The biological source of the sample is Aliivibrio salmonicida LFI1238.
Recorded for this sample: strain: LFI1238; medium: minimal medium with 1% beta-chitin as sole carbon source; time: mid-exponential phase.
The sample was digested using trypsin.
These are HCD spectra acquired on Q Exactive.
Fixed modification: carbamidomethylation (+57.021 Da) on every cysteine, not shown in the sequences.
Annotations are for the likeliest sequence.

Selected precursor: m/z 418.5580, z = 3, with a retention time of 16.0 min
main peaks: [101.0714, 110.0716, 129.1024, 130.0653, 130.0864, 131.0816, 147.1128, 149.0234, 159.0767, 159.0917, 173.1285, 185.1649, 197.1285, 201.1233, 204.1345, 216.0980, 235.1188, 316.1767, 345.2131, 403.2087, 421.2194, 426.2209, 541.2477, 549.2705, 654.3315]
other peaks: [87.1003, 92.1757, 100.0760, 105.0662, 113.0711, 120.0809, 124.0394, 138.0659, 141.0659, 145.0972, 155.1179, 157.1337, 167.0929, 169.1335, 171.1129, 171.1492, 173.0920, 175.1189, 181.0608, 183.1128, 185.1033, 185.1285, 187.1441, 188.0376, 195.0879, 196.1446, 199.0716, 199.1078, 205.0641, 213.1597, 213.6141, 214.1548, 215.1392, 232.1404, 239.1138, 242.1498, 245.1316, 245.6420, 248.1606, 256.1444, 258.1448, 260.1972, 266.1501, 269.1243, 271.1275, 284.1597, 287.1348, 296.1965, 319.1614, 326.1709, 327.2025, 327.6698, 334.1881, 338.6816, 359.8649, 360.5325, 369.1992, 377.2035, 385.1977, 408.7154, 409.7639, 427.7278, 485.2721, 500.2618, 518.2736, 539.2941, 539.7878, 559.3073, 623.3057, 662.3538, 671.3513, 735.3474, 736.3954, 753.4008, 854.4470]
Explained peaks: y1 +R at 175.1189; y2 +G at 232.1404; y3 +H at 369.1992; y3^2 at 185.1033; y4 +G at 426.2209; y4^2 at 213.6141; y5 +D at 541.2477; y5^2 at 271.1275; y6 +I at 654.3315; y6^2 at 327.6698; y7 +V at 753.4008; y7^2 at 377.2035; y8 +T at 854.4470; y8^2 at 427.7278; b2 +AS at 159.0767; b3 +Q at 287.1348; y10-18^2 at 539.2941; y10-17^2 at 539.7878; b2-18 at 141.0659; b3-18 at 269.1243; a2 at 131.0816; imm. Q at 101.0714; imm. H at 110.0716
Suggested sequence: ASQLTVIDGHGR
Probability: 99%
Alternatives: n/a
Calculated mass: 1252.6524 Da
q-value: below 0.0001
Species: Aliivibrio salmonicida
Precursor neutral mass: 1252.652 Da
Probable second peptide in the scan: HPVSPWGM(ox)PTK [z=3] - y1 at 147.1128; b2 at 235.1188; y2 at 248.1606; b3 at 334.1881; y3 at 345.2131; b4 at 421.2194; b5 at 518.2736; y5 at 549.2705; y6 at 735.3474